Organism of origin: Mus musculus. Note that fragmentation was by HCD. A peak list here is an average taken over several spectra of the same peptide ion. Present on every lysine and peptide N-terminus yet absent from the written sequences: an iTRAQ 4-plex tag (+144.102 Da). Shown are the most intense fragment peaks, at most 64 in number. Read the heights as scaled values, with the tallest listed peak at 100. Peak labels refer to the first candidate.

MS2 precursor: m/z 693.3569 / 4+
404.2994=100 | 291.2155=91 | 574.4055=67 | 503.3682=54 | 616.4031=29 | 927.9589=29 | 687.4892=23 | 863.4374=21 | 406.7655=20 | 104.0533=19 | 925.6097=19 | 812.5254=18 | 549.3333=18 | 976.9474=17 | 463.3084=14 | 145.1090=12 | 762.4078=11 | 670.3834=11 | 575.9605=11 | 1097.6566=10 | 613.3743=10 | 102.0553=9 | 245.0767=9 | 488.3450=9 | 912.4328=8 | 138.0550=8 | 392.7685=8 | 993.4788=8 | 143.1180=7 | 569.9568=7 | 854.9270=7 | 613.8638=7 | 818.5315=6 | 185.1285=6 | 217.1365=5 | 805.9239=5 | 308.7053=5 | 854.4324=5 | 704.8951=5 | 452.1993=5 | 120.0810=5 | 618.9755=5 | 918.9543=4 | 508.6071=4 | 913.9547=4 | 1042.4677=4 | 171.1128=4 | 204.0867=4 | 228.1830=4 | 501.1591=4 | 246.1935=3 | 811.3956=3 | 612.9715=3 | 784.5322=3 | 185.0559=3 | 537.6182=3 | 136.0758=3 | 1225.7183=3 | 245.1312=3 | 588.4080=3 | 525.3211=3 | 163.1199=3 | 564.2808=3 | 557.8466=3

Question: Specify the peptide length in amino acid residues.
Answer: It contains 21 residues.

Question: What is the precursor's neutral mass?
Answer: From (m/z − 1.00728) × 4 we get 2769.398 Da.

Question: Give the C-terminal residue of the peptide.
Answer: Lysine, symbol K.

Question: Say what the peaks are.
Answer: 291.2155: y1 +K, 404.2994: y2 +L, 503.3682: y3 +V, 574.4055: y4 +A, 687.4892: y5 +L, 818.5315: y6 +M, 488.3450: b2 +AK, 616.4031: b3 +Q, 308.7053: b3++, 812.5254: b5 +PV, 406.7655: b5++, 925.6097: b6 +I, 463.3084: b6++, 1097.6566: b8 +GD, 549.3333: b8++, 1225.7183: b9 +Q, 670.3834: b10++ +N, 811.3956: b12++ +S(ph)D, 912.4328: b14++ +SD, 976.9474: b15++ +E, 1042.4677: b16++ +M, 704.8951: b11-H3PO4++, 762.4078: b12-H3PO4++, 805.9239: b13-H3PO4++, 863.4374: b14-H3PO4++, 927.9589: b15-H3PO4++, 993.4788: b16-H3PO4++, 588.4080: a3, 784.5322: a5, 143.1180: int. IG-CO, 171.1128: int. IG, 185.1285: int. LA, 217.1365: int. ML-CO, 245.0767: int. DE, 245.1312: int. ML, 102.0553: immonium E, 104.0533: immonium M, 145.1090: cleaved tag

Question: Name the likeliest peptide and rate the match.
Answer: AKQPVIGDQNS(ph)DSDEMLAVLK
Conf.: 0.98

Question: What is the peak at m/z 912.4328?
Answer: m/z 912.4328 corresponds to b14++, i.e. the first 14 residues (AKQPVIGDQNSDSD), charge 2+.